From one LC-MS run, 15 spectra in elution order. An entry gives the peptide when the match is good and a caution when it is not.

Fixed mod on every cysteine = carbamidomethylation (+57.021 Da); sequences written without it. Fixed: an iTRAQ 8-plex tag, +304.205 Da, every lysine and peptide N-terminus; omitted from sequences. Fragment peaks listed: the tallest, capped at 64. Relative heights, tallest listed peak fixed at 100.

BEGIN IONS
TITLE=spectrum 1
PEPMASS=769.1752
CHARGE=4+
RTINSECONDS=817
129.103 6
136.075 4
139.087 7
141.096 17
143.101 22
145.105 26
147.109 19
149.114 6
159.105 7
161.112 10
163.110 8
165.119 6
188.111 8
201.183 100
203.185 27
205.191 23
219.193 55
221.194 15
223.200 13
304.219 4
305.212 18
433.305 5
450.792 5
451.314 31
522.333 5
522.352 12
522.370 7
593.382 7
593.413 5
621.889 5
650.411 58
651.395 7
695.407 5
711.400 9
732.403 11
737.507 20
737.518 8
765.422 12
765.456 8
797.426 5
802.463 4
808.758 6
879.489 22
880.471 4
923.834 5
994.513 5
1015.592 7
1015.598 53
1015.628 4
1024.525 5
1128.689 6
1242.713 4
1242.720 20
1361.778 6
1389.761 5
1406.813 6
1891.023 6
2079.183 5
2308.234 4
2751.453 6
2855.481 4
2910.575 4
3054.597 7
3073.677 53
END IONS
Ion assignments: 451.31 (y1 +K); 450.79 (b6^2); 1015.63 (b7 +D); 1128.69 (b8 +L); 1242.72 (b9 +N); 621.89 (b9^2); 1389.76 (b10 +M(ox)); 695.41 (b10^2); 797.43 (b12^2 +GF); 433.31 (y1-H2O); 1361.78 (a10)
Call: AVRGIVDLNM(ox)GFVCQLLQCQK
Probability: 90%
Other possibilities: n/a

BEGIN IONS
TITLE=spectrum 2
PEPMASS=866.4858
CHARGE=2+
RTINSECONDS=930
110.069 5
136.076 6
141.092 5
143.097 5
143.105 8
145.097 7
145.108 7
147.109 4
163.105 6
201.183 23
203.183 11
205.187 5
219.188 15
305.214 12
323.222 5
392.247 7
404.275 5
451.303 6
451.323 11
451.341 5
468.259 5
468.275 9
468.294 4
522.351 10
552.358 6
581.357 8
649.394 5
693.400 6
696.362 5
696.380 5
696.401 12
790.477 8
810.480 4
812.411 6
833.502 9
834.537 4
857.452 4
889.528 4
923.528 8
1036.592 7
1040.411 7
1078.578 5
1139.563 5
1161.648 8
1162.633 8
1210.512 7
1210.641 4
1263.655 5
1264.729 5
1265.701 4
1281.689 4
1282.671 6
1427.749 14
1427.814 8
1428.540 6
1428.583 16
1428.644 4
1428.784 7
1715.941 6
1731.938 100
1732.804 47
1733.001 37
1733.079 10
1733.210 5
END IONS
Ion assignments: 451.32 (y1 +K); 522.35 (y2 +A); 1036.59 (y7); 1264.73 (y9 +ID); 468.28 (b1 +Y); 581.36 (b2 +I); 696.38 (b3 +D); 923.53 (b5 +IN); 1210.64 (b8 +SEA); 1263.66 (b9-H2O); 136.08 (imm. Y); 305.21 (cleaved tag)
Call: YIDINSEAAK
Probability: 90%
Other possibilities: n/a

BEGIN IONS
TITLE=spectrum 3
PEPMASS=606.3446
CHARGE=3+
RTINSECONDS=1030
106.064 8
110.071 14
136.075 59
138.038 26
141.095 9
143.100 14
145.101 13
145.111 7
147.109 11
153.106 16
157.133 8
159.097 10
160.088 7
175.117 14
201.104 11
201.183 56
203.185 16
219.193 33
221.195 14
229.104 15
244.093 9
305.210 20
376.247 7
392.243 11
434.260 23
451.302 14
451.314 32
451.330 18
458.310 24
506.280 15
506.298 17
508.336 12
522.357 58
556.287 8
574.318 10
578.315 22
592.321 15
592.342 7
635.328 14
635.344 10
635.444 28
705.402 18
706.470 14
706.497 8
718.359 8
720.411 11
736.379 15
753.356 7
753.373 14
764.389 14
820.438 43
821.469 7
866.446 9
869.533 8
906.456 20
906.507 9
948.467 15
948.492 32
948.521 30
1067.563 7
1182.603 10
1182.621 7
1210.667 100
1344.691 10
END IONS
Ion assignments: 451.31 (y1 +K); 522.36 (y2 +A); 635.44 (y3 +I); 706.47 (y4 +A); 869.53 (y5 +Y); 434.26 (b1 +E); 592.32 (b3 +TG); 705.40 (b4 +L); 820.44 (b5 +D); 948.49 (b6 +Q); 1182.60 (b8 +YA); 574.32 (b3-H2O); 136.08 (imm. Y); 305.21 (cleaved tag)
Call: ETGLDQYAIAK
Probability: 99%
Other possibilities: n/a

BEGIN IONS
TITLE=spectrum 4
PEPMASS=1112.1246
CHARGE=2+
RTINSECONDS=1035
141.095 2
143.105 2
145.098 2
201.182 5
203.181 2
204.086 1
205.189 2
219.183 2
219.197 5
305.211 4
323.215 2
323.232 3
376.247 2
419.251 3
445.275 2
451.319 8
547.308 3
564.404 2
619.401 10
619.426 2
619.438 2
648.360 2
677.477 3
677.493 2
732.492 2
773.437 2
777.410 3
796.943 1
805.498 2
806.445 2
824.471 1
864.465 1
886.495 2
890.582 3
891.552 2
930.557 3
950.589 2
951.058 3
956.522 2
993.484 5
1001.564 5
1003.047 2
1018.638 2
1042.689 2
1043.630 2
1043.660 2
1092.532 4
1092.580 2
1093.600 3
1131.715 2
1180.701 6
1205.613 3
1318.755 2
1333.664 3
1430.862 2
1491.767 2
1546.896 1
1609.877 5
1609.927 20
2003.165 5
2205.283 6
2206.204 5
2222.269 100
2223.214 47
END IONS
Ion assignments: 451.32 (y1 +K); 619.40 (y3 +PA); 732.49 (y4 +L); 1018.64 (y7 +QGT); 1131.72 (y8 +I); 419.25 (b1 +N); 547.31 (b2 +Q); 648.36 (b3 +T); 777.41 (b4 +E); 993.48 (b6 +SE); 1092.53 (b7 +V); 1205.61 (b8 +I); 1333.66 (b9 +Q); 1491.77 (b11 +GT); 305.21 (cleaved tag)
Call: NQTESEVIQGTLPAK
Probability: 90%
Other possibilities: n/a

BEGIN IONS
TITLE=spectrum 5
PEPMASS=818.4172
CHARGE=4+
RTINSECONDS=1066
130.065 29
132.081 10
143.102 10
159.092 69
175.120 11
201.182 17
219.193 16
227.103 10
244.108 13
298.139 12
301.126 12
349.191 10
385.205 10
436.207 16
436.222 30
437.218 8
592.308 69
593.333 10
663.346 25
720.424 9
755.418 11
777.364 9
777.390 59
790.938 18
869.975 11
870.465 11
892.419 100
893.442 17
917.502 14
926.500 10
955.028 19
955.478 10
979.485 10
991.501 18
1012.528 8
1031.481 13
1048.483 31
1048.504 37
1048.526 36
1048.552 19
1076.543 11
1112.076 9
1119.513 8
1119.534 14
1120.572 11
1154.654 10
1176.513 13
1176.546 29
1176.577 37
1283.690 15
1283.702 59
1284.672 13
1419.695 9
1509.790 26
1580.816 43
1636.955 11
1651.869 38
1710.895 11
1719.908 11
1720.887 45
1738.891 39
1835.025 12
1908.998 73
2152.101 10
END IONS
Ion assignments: 175.12 (y1 +R); 436.22 (y4 +SSS); 592.31 (y6 +GV); 663.35 (y7 +A); 777.39 (y8 +N); 892.42 (y9 +D); 1048.50 (y11 +GV); 1119.53 (y12 +A); 1176.55 (y13 +G); 893.44 (y24^3); 1154.65 (b5); 1283.70 (b6 +E); 1509.79 (b8 +PE); 755.42 (b8^2); 1580.82 (b9 +A); 1651.87 (b10 +A); 1738.89 (b11 +S); 926.50 (b12^2 +L); 1909.00 (b13 +G); 955.03 (b13^2); 2152.10 (b15 +WG); 1076.54 (b15^2); 1112.08 (b16^2 +A); 1031.48 (y11-NH3); 1720.89 (b11-H2O); 917.50 (b12-H2O^2); 227.10 (int. EP); 244.11 (int. GW); 298.14 (int. PEA); 301.13 (int. GWG); 159.09 (imm. W)
Call: SSNKEEPEAASLGWGAGVDNAGVSSSR
Probability: 99%
Other possibilities: n/a

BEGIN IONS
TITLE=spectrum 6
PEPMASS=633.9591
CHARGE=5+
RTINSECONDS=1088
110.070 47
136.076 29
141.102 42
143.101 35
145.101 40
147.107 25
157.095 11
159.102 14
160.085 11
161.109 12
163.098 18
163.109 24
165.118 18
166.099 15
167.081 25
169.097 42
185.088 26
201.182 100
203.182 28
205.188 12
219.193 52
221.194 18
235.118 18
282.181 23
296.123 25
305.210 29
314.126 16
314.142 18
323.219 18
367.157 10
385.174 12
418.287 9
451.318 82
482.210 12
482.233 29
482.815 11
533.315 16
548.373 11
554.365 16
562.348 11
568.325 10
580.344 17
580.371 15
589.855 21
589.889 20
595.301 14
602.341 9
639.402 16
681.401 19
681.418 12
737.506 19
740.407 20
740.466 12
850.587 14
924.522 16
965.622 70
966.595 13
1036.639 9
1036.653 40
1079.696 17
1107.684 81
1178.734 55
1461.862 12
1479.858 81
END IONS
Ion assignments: 451.32 (y1 +K); 580.37 (y2 +E); 681.40 (y3 +T); 924.52 (y6 +ATA); 737.51 (b1 +K); 850.59 (b2 +L); 965.62 (b3 +D); 1036.65 (b4 +A); 1107.68 (b5 +A); 1178.73 (b6 +A); 639.40 (b7^2 +V); 1479.86 (b9 +SD); 562.35 (y2-H2O); 1461.86 (b9-H2O); 1079.70 (a5); 282.18 (int. PAI); 595.30 (int. PSEPAI); 305.21 (cleaved tag)
Call: KLDAAAVSDPAPSEPAIATATEK
Probability: 99%
Other possibilities: n/a

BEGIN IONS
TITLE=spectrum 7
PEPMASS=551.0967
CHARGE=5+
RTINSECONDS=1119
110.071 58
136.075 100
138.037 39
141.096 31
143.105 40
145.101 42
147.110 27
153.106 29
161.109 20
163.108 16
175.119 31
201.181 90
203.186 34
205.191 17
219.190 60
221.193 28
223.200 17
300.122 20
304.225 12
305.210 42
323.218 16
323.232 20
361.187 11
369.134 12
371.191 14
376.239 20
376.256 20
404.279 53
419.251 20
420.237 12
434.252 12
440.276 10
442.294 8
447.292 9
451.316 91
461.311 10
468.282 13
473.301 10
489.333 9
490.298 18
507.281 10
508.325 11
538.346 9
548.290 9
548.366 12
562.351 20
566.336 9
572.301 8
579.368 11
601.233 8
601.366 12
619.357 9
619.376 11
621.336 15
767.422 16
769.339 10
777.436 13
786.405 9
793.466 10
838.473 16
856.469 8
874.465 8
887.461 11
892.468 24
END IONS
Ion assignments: 451.32 (y1 +K); 579.37 (y2 +Q); 793.47 (y4 +DV); 490.30 (y6^2 +SV); 404.28 (b1 +V); 619.38 (b3 +SQ); 777.44 (b5 +AS); 892.47 (b6 +D); 562.35 (y2-NH3); 473.30 (b2-H2O); 601.37 (b3-H2O); 874.47 (b6-H2O); 305.21 (cleaved tag)
Call: VSQASDVSNLPAPSDSVDVQK
Probability: 90%
Other possibilities: n/a

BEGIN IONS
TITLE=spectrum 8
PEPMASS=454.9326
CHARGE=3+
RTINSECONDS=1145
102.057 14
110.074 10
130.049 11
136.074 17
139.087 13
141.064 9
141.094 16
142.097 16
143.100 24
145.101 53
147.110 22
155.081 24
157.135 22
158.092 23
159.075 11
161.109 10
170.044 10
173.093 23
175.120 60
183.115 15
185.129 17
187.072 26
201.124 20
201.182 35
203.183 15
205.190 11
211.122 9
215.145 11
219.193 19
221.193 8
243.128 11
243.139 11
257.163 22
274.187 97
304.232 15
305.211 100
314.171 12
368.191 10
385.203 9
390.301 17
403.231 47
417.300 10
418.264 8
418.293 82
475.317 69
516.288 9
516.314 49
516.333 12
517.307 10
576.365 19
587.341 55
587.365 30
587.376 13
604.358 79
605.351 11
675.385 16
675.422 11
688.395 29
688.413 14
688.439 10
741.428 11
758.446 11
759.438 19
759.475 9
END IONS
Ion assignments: 175.12 (y1 +R); 274.19 (y2 +V); 403.23 (y3 +E); 516.31 (y4 +L); 587.34 (y5 +A); 688.40 (y6 +T); 759.44 (y7 +A); 418.29 (b1 +I); 475.32 (b2 +G); 604.36 (b3 +E); 675.39 (b4 +A); 158.09 (y1-NH3); 257.16 (y2-NH3); 741.43 (y7-H2O); 758.45 (b5-H2O); 390.30 (a1); 576.37 (a3); 155.08 (int. AT-H2O); 157.14 (int. AL-CO); 159.08 (int. GE-CO); 173.09 (int. AT); 185.13 (int. AL); 187.07 (int. GE); 314.17 (int. ALE); 305.21 (cleaved tag)
Call: IGEATALEVR
Probability: 99%
Other possibilities: n/a

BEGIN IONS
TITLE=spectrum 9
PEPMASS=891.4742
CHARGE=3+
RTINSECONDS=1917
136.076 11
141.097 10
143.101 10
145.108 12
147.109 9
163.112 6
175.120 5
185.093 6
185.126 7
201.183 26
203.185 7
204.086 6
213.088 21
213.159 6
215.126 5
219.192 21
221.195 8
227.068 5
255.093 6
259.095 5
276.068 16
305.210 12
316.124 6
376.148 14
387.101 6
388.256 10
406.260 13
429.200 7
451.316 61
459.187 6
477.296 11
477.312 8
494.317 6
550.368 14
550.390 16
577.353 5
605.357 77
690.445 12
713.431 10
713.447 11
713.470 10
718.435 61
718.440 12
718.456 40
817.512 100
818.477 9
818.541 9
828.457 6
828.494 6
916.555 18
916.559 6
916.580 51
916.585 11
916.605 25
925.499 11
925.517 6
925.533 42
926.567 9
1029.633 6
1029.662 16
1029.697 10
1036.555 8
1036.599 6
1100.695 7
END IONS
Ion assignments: 451.32 (y1 +K); 550.39 (y2 +V); 713.45 (y3 +Y); 925.53 (y5 +PD); 406.26 (b1 +T); 477.30 (b2 +A); 605.36 (b3 +Q); 718.44 (b4 +L); 817.51 (b5 +V); 916.58 (b6 +V); 1029.66 (b7 +L); 1100.70 (b8 +A); 1036.56 (y6-NH3); 577.35 (a3); 690.45 (a4); 185.09 (int. PD-CO); 213.09 (int. PD); 213.16 (int. LV); 376.15 (int. PDY); 429.20 (int. LAED); 136.08 (imm. Y); 305.21 (cleaved tag)
Call: TAQLVVLAEDCDQPDYVK
Probability: 99%
Other possibilities: n/a

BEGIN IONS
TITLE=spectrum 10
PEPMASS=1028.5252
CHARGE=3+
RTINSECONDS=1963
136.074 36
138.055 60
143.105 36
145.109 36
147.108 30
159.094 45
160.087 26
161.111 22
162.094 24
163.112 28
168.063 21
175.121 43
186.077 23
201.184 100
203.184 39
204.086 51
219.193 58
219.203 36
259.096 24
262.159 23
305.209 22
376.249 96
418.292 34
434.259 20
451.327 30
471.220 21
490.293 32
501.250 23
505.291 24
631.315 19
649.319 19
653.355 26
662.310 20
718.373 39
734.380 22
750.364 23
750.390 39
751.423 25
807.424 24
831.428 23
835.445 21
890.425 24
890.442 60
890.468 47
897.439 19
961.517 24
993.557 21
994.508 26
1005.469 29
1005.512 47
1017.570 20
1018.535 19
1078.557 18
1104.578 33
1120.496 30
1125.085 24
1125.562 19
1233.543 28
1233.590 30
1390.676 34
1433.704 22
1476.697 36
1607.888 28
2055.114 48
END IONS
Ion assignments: 175.12 (y1 +R); 890.44 (y7); 1005.47 (y8 +D); 1120.50 (y9 +D); 1233.59 (y10 +L); 1125.09 (y16^2); 376.25 (b1 +A); 505.29 (b2 +E); 501.25 (y4-NH3); 159.09 (imm. W)
Call: AESGWPKEDEILDDSWVQQSR
Probability: 90%
Other possibilities: n/a

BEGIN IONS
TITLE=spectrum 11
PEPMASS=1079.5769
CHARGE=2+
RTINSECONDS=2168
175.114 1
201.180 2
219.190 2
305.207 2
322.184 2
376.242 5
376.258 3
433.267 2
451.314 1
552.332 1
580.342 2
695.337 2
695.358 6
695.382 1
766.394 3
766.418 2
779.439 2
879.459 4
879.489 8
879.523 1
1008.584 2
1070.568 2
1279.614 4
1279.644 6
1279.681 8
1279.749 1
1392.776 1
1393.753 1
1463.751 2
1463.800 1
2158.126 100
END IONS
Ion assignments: 322.18 (y2 +FR); 779.44 (y7); 1279.68 (y13); 1392.78 (y14 +L); 1463.80 (y15 +A); 433.27 (b2 +AG); 580.34 (b3 +F); 695.36 (b4 +D); 766.39 (b5 +A); 879.49 (b6 +L); 1070.57 (prec-H2O^2)
Call: AGFDALPSSSAAGSSILFR
Probability: 90%
Other possibilities: n/a

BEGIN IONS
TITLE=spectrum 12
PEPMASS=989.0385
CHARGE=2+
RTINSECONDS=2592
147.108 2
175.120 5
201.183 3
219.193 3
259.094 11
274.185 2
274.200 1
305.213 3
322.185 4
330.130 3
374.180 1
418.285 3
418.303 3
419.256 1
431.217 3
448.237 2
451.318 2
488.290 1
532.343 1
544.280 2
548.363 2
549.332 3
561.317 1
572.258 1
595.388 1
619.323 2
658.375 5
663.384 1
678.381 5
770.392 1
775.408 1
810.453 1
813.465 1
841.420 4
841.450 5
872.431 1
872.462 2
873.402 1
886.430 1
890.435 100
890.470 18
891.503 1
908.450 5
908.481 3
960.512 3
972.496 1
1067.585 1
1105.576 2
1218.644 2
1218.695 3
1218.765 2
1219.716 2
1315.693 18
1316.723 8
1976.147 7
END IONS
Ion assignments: 451.32 (y1 +K); 419.26 (b2 +GG); 532.34 (b3 +L); 663.38 (b4 +M); 810.45 (b5 +F); 1067.59 (b7 +WA); 305.21 (cleaved tag)
Call: GGLMFWADSLGSK
Probability: 45%
Other possibilities: GGIMFWADSLGSK 45%
The I/L forms fit the peaks equally well.

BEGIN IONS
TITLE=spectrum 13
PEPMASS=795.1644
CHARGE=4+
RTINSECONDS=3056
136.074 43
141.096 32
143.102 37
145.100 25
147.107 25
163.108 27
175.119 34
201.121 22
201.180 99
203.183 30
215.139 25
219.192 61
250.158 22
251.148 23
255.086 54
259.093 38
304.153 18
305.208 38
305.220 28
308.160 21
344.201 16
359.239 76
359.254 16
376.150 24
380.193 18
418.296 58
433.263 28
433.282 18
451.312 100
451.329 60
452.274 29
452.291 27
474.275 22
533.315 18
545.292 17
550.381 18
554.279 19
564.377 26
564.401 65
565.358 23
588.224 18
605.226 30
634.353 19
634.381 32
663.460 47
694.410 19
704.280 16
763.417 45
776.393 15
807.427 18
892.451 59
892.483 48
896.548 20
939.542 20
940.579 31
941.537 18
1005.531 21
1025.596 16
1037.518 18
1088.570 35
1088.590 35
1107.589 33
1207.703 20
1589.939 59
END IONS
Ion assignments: 451.31 (y1 +K); 564.40 (y2 +L); 663.46 (y3 +V); 418.30 (b1 +I); 634.38 (b3 +SE); 763.42 (b4 +E); 892.45 (b5 +E); 1005.53 (b6 +I); 1088.57 (b7-H2O); 376.15 (int. DPY); 704.28 (int. PYDDNV); 136.07 (imm. Y); 305.21 (cleaved tag)
Call: ISEEEITFLTGGDDPYDDNVVLK
Probability: 90%
Other possibilities: n/a

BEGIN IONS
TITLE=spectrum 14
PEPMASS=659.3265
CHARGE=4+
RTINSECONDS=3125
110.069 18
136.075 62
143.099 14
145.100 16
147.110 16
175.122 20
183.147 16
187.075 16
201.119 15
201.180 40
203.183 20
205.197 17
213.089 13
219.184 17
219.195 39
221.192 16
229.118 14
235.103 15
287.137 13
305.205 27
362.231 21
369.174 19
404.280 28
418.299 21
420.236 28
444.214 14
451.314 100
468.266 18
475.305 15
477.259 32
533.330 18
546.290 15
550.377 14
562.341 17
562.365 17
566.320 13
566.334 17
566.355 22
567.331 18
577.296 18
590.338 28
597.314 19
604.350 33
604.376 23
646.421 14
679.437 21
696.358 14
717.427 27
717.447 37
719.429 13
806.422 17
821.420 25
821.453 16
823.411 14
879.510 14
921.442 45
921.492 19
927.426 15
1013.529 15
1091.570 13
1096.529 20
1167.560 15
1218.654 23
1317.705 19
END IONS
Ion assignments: 451.31 (y1 +K); 566.36 (y2 +D); 679.44 (y3 +L); 879.51 (y5 +EA); 420.24 (b1 +D); 477.26 (b2 +G); 590.34 (b3 +L); 806.42 (b5 +TD); 921.44 (b6 +D); 1091.57 (b8 +LG); 562.34 (a3)
Call: DGLTDDLGAEAMMMEALDK
Probability: 99%
Other possibilities: n/a

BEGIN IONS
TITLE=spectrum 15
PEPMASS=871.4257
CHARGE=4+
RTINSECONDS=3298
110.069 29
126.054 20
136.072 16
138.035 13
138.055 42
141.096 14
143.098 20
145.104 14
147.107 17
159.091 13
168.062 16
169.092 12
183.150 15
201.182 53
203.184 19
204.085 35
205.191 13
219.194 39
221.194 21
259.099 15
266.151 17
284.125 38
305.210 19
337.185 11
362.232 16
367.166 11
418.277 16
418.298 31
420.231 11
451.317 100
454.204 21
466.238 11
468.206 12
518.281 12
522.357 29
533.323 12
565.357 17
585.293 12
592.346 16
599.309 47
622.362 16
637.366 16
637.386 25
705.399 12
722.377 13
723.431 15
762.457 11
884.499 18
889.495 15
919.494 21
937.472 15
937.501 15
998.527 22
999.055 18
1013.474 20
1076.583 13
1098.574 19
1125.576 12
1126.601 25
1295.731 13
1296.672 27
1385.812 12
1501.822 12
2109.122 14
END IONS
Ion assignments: 451.32 (y1 +K); 522.36 (y2 +A); 637.39 (y3 +D); 418.30 (b1 +L); 622.36 (b3 +M(ox)G); 937.50 (b6 +LDS); 919.49 (b6-H2O); 110.07 (imm. H)
Call: LM(ox)GLDSPLLSTIHHMMDMSDDNADAK
Probability: 50%
Other possibilities: n/a

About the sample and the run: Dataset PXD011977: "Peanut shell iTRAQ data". Biological source: Arachis hypogaea. Recorded for this sample: run type: fraction series; material: shell; extract: high-pH reversed-phase peptide fraction; itraq channels: mixed treatment conditions. Proteolysis was carried out with trypsin. The measurements were made on TripleTOF 5600.